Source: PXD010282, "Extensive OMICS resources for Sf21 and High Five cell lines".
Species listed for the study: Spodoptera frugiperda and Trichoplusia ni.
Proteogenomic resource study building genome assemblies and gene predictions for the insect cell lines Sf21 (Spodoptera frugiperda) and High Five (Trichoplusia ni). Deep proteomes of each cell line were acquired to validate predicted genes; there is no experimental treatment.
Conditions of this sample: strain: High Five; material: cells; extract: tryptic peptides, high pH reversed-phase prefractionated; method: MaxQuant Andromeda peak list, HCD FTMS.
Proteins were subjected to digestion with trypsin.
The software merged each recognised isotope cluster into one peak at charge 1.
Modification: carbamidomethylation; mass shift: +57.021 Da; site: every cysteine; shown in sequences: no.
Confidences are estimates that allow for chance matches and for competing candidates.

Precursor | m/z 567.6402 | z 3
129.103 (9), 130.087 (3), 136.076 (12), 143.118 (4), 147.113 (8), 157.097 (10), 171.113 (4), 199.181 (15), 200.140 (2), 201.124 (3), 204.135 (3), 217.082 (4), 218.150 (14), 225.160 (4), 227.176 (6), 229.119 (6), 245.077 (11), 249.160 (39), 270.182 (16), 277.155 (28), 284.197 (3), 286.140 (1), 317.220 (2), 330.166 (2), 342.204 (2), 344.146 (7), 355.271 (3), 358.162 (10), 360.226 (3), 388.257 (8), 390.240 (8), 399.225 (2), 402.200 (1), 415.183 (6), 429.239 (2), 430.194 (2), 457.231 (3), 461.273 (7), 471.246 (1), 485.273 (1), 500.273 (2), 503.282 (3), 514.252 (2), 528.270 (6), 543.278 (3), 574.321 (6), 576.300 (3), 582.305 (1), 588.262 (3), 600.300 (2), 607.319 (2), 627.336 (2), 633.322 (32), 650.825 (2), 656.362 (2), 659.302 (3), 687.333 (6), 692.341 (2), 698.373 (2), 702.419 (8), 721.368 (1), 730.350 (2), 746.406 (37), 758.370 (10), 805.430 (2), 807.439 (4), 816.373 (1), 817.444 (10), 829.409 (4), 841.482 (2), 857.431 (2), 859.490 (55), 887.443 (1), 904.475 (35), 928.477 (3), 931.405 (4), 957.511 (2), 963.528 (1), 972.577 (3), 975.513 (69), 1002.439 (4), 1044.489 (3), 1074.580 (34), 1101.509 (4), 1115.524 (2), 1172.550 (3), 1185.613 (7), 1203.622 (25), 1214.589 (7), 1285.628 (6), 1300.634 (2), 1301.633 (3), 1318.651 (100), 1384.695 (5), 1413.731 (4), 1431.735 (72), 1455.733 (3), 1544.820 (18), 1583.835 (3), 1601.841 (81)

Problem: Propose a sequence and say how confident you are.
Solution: VGLIDEVASDKADAVAK
Confidence in the match: confident

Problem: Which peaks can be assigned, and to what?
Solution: 129.10 is a2; 130.09 is y1-NH3; 143.12 is int. GL-CO; 147.11 is y1; 157.10 is b2; 171.11 is int. GL; 199.18 is int. LI-CO; 200.14 is y2-H2O; 201.12 is y2-NH3; 217.08 is int. DE-CO; 218.15 is y2; 227.18 is int. LI; 229.12 is int. ID; 245.08 is int. DE; 270.18 is b3; 284.20 is int. GLI; 286.14 is int. DAV; 317.22 is y3; 342.20 is int. LID; 344.15 is int. DEV; 358.16 is int. IDE; 388.26 is y4; 399.23 is int. GLID; 402.20 is int. ASDK; 415.18 is int. DEVA; 430.19 is int. DKAD; 457.23 is int. IDEV; 471.25 is int. LIDE; 485.27 is y5-H2O; 503.28 is y5; 574.32 is y6; 627.34 is b6; 650.83 is y13-H2O^2+; 702.42 is y7; 817.44 is y8; 887.44 is y9-NH3; 904.48 is y9; 957.51 is y10-H2O; 975.51 is y10; 1074.58 is y11; 1185.61 is y12-H2O; 1203.62 is y12; 1300.63 is y13-H2O; 1301.63 is y13-NH3; 1318.65 is y13; 1384.70 is b14; 1413.73 is y14-H2O; 1431.74 is y14; 1544.82 is y15; 1583.84 is y16-H2O; 1601.84 is y16

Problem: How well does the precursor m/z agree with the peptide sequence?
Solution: Computed m/z 567.6404, giving -0.3 ppm error.

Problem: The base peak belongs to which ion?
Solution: m/z 1318.651 is assigned as y13, that is, the last 13 residues (DEVASDKADAVAK), charge 1+.